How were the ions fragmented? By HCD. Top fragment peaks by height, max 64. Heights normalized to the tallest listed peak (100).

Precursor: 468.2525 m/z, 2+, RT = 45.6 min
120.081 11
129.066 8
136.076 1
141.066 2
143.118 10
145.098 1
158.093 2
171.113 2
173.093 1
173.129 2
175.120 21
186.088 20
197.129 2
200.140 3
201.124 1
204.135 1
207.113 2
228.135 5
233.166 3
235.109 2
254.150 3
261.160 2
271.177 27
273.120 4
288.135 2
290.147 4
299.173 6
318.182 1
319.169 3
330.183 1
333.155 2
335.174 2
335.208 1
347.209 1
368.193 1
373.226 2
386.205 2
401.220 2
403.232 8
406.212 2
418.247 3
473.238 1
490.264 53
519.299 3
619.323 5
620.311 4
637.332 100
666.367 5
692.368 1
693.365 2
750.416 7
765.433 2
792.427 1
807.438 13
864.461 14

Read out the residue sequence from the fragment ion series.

With m/z 468.2525 and charge 2+, the precursor has a neutral mass of 934.490 Da.

For the y series, read from the C-terminus and start from water plus a proton (19.018):
y1 175.120: +156.102 = R
y2 290.147: +115.027 = D
y3 403.232: +113.085 = L/I
y4 490.264: +87.032 = S
y5 637.332: +147.068 = F
y6 750.416: +113.084 = L/I
y7 807.438: +57.022 = G
y8 864.461: +57.023 = G
From the final y ion to the full peptide (MH+): 71.04 = A

b fragments, read from the N-terminus, starting with one proton (1.007):
b(n) 129.066: +128.059 = maybe Q, or A + G; order not shown
b(n) 186.088: +57.022 = G
b(n) 299.173: +113.085 = L/I

AGGLFSIDR is the matched peptide, and its calculated mass is 934.487 Da. Caveat: nothing in these steps tells L from I.

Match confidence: 99%
Identified fragments:
y5: 637.332
y4: 490.264
a4: 271.177
y1: 175.120
b3: 186.088
y8: 864.461
y7: 807.438
F immonium: 120.081
int(GL-CO): 143.118
b2: 129.066
y3: 403.232
y6: 750.416
b4: 299.173
y5-H2O: 619.323
int(GGL): 228.135
y2-NH3: 273.120
y2: 290.147
y5-NH3: 620.311
y5^2: 319.169
int(LF-CO): 233.166
int(SI-CO): 173.129
int(FS): 235.109
int(GL): 171.113
int(LF): 261.160
a3: 158.093
y3-NH3: 386.205
int(FS-CO): 207.113
y4-NH3: 473.238
int(SI): 201.124
int(GLF): 318.182